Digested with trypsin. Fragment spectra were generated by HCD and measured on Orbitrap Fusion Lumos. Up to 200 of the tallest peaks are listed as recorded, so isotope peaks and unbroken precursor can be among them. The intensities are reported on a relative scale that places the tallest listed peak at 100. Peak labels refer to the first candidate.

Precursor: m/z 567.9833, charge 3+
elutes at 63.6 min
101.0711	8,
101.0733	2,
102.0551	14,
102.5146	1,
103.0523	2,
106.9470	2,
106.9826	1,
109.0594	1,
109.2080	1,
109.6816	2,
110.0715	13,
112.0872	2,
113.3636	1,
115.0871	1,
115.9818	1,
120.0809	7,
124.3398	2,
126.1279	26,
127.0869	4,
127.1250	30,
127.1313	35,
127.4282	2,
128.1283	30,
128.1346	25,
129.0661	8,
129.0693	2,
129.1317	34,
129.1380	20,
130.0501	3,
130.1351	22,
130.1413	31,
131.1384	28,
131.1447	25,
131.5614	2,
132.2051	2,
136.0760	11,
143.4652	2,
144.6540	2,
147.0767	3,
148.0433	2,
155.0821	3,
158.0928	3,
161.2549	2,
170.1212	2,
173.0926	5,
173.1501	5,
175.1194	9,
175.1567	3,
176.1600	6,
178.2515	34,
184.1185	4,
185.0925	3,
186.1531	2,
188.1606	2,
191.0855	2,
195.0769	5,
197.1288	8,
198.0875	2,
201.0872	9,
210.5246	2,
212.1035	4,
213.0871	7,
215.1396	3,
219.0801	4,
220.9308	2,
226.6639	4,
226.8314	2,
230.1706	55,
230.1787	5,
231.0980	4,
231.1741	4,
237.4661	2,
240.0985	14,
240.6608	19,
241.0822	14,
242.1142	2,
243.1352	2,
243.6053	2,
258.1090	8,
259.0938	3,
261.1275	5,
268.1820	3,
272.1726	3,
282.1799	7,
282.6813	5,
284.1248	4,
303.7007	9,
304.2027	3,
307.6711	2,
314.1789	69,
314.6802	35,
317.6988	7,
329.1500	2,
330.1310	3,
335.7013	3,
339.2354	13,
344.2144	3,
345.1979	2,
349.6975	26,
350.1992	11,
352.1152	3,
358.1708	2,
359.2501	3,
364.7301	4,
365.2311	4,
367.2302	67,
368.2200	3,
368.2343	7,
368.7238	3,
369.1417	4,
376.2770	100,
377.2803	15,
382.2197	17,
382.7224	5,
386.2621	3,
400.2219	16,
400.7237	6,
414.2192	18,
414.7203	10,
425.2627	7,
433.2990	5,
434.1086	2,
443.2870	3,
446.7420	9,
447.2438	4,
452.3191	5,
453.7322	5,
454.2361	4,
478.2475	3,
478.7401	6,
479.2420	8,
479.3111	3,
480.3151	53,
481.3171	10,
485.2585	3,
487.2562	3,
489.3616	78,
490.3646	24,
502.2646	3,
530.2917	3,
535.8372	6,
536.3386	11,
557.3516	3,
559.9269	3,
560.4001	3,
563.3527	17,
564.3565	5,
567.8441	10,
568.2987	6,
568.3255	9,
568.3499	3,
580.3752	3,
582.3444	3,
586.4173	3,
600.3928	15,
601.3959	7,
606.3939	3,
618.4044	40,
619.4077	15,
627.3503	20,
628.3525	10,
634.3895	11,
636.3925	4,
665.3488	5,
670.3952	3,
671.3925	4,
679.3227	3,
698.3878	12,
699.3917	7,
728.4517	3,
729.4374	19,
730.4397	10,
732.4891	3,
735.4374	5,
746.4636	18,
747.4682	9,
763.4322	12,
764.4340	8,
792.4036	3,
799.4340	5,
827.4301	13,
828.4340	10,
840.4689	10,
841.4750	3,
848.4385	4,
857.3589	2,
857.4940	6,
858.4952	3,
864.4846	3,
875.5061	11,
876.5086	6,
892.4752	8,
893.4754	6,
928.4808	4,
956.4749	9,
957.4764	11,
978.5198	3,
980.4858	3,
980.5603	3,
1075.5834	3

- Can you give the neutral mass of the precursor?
  The m/z less the proton mass (1.00728), all multiplied by 3, is 1700.928 Da.

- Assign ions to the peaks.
  376.2770 (y1); 489.3616 (y2); 618.4044 (y3); 746.4636 (y4); 875.5061 (y5); 1075.5834 (y7); 367.2302 (b1); 184.1185 (b1++); 480.3151 (b2); 240.6608 (b2++); 627.3503 (b3); 314.1789 (b3++); 698.3878 (b4); 349.6975 (b4++); 827.4301 (b5); 414.2192 (b5++); 956.4749 (b6); 478.7401 (b6++); 359.2501 (y1-NH3); 600.3928 (y3-H2O); 728.4517 (y4-H2O); 729.4374 (y4-NH3); 364.7301 (y4-H2O++); 857.4940 (y5-H2O); 563.3527 (b3-CH4SO); 634.3895 (b4-CH4SO); 763.4322 (b5-CH4SO); 892.4752 (b6-CH4SO); 339.2354 (a1); 452.3191 (a2); 670.3952 (a4); 799.4340 (a5); 928.4808 (a6); 173.0926 (internal-AE-CO); 191.0855 (internal-M[+15.9949]A-CO); 201.0872 (internal-AE); 215.1396 (internal-EL-CO); 219.0801 (internal-M[+15.9949]A); 231.0980 (internal-EE-CO); 240.0985 (internal-EQ-H2O); 241.0822 (internal-EE-H2O); 243.1352 (internal-EL); 258.1090 (internal-EQ); 259.0938 (internal-EE); 261.1275 (internal-LM[+15.9949]); 330.1310 (internal-AEE); 101.0711 (imm(Q)); 102.0551 (imm(E)); 110.0715 (imm(H)); 230.1706 (intact tag); 126.1279 (reporter ion); 127.1250 (reporter ion); 127.1313 (reporter ion); 128.1283 (reporter ion); 128.1346 (reporter ion); 129.1317 (reporter ion); 129.1380 (reporter ion); 130.1351 (reporter ion); 130.1413 (reporter ion); 131.1384 (reporter ion); 131.1447 (reporter ion); 231.1741 (intact tag isotope); 314.6802 (b3++ isotope); 350.1992 (b4++ isotope); 365.2311 (y4-H2O++ isotope); 368.2343 (b1 isotope); 377.2803 (y1 isotope); 414.7203 (b5++ isotope); 481.3171 (b2 isotope); 490.3646 (y2 isotope); 564.3565 (b3-CH4SO isotope); 601.3959 (y3-H2O isotope); 619.4077 (y3 isotope); 628.3525 (b3 isotope); 699.3917 (b4 isotope); 730.4397 (y4-NH3 isotope); 747.4682 (y4 isotope); 764.4340 (b5-CH4SO isotope); 828.4340 (b5 isotope); 858.4952 (y5-H2O isotope); 876.5086 (y5 isotope); 893.4754 (b6-CH4SO isotope)

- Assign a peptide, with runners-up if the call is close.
  1. [+229.1629]-HLM[+15.9949]AEEQELK[+229.1629] (prob. 99%)

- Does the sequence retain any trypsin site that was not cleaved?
  No, none.

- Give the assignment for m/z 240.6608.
  The signal at m/z 240.6608 is annotated b2++: the first 2 residues (HL), charge 2+.

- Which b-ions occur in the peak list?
  b1, b2, b3, b4, b5 and b6.